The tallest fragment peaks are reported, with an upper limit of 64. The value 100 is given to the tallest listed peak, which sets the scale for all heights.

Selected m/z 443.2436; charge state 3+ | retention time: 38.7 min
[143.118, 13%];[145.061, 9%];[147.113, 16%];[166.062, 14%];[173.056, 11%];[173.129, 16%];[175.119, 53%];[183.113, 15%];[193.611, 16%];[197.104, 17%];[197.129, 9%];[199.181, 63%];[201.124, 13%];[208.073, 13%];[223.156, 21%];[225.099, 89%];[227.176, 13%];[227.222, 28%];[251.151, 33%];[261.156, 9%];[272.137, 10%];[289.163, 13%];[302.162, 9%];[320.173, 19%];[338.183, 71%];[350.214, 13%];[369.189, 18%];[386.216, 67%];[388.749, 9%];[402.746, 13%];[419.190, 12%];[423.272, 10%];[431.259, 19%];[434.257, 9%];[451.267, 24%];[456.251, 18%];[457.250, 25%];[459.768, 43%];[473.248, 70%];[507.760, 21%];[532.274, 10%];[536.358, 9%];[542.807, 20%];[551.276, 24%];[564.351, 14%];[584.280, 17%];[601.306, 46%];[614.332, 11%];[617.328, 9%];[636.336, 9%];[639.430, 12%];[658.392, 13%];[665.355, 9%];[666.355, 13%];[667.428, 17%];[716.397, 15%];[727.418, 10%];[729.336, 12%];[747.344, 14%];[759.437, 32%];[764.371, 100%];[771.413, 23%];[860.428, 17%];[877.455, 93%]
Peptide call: LLSHLYQSPNR
Confidence: 99%
Formula: C59H94N18O17; Theoretical neutral mass: 1326.7044 Da; Precursor error: +3.4 ppm; Matched intensity: 67%; Protein: ELAV-like protein (elavl2, A0A2R8S0A2); Species: Danio rerio; Cleavage: one end was not made by the enzyme; Residues the ladder does not order: none
Labelled peaks: 175.119: y1; 289.163: y2; 386.216: y3; 193.611: y3^2; 473.248: y4; 601.306: y5; 764.371: y6; 877.455: y7; 507.760: y8^2; 551.276: y9^2; 227.176: b2; 451.267: b4; 564.351: b5; 727.418: b6; 272.137: y2-NH3; 369.189: y3-NH3; 584.280: y5-NH3; 747.344: y6-NH3; 860.428: y7-NH3; 199.181: a2; 423.272: a4; 536.358: a5; 173.129: int(LS-CO); 183.113: int(LS-H2O); 197.104: int(SH-CO); 201.124: int(LS); 223.156: int(HL-CO); 225.099: int(SH); 251.151: int(HL); 320.173: int(LSH-H2O); 338.183: int(LSH)

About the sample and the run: The sample is from Danio rerio. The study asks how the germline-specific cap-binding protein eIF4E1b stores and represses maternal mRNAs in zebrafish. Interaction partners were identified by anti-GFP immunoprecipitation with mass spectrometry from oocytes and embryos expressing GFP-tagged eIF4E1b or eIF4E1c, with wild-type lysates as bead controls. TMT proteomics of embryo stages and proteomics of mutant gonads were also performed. Protease for the digest: trypsin. Fragmentation used: HCD.